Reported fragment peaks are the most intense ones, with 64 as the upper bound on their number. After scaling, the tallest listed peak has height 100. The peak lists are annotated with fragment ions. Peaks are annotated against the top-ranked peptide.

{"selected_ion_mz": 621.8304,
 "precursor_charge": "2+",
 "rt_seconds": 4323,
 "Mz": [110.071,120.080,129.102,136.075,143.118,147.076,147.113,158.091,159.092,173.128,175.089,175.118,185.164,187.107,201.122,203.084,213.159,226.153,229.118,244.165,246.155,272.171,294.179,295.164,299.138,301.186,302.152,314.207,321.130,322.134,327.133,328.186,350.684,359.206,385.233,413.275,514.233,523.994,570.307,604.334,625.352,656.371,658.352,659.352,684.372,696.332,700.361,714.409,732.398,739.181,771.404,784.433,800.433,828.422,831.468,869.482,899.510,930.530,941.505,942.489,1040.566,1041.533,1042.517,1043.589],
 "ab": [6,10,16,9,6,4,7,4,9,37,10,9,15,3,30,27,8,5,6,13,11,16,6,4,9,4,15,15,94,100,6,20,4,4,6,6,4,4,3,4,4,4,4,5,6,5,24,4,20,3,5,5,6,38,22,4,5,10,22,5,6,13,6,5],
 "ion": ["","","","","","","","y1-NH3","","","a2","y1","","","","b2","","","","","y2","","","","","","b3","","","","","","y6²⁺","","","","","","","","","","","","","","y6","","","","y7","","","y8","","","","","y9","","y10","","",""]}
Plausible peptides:
  AMVLGAPLEDAR: near certain, 99%
PTMs: none | Calculated mass: 1241.6438 Da | Precursor error: +2.0 ppm | Intensity explained: 22% | Bond coverage: 7 of 11 | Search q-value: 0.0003 | From protein: SH3 domain-containing protein 2 (SH3P2, Q8VWF1) | Order taken from the database: A1-M2, P7-D10

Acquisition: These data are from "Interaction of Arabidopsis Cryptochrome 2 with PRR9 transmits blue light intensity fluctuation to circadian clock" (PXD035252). Organism(s): Arabidopsis thaliana. Two-week-old PRR9:PRR9-GFP seedlings, 5 h blue light; GFP-Trap immunoprecipitation, on-bead trypsin digestion; 20 cm EASY-Spray C18 nanoLC, 75 min gradient; Orbitrap Fusion Lumos DDA with HCD; Proteome Discoverer 2.4 with phosphorylation as variable modification. Sample conditions: genotype: PRR9:PRR9-GFP transgenic; material: seedlings; treatment: blue light 40 µmol m-2 s-1; time: 5 h blue light from ZT0 (ZT5); medium: MS medium with 3% sucrose; extract: GFP-Trap immunoprecipitation of PRR9-GFP, on-bead trypsin digest. Proteins were proteolysed with trypsin. The peptide ions were fragmented by HCD; the mass spectrometer was Orbitrap Fusion Lumos.